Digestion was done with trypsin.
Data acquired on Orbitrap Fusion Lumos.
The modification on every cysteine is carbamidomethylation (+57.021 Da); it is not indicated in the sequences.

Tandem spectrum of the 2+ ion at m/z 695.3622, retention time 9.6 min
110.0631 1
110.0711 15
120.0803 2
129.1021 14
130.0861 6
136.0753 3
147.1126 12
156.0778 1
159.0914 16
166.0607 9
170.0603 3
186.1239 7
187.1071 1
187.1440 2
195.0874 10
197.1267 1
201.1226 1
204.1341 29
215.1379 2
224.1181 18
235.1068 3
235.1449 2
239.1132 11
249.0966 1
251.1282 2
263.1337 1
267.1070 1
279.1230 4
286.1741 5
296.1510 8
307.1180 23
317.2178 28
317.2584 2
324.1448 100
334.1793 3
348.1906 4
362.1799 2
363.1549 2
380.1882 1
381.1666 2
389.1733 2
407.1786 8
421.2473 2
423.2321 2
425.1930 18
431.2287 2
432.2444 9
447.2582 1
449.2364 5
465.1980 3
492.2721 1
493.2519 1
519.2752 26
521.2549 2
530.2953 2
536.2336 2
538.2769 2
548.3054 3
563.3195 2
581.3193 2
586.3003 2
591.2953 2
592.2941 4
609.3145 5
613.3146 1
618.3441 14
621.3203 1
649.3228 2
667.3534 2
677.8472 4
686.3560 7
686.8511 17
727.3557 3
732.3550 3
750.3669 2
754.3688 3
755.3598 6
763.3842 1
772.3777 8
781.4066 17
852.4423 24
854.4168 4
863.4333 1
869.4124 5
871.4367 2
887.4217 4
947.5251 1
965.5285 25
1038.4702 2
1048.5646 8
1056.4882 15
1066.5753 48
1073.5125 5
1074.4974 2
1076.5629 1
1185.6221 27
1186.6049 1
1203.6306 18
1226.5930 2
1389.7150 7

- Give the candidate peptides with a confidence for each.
  * WHTLAYVSDLGK | 99%

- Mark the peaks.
  147.1126	y_1 +K
204.1341	y_2 +G
317.2178	y_3 +L
432.2444	y_4 +D
519.2752	y_5 +S
618.3441	y_6 +V
781.4066	y_7 +Y
852.4423	y_8 +A
965.5285	y_9 +L
1066.5753	y_10 +T
1203.6306	y_11 +H
324.1448	b_2 +WH
425.1930	b_3 +T
538.2769	b_4 +L
609.3145	b_5 +A
772.3777	b_6 +Y
871.4367	b_7 +V
1073.5125	b_9 +SD
129.1021	y_1-18
130.0861	y_1-17
186.1239	y_2-18
187.1071	y_2-17
947.5251	y_9-18
1048.5646	y_10-18
1185.6221	y_11-18
407.1786	b_3-18
754.3688	b_6-18
296.1510	a_2
581.3193	a_5
686.3560	precursor-18(2+)
686.8511	precursor-17(2+)
1389.7150	precursor
187.1440	internal-TL-28
197.1267	internal-TL-18
215.1379	internal-TL
235.1068	internal-AY
239.1132	internal-HT
286.1741	internal-TLA
348.1906	internal-LAY
423.2321	internal-HTLA
447.2582	internal-LAYV
449.2364	internal-TLAY
465.1980	internal-YVSD
110.0711	imm(H)
136.0753	imm(Y)
159.0914	imm(W)

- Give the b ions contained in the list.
  b2, b3, b4, b5, b6, b7 and b9.

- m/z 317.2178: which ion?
  For m/z 317.2178, the assignment is y_3: the last 3 residues (LGK), charge 1+.

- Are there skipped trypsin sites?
  No missed sites.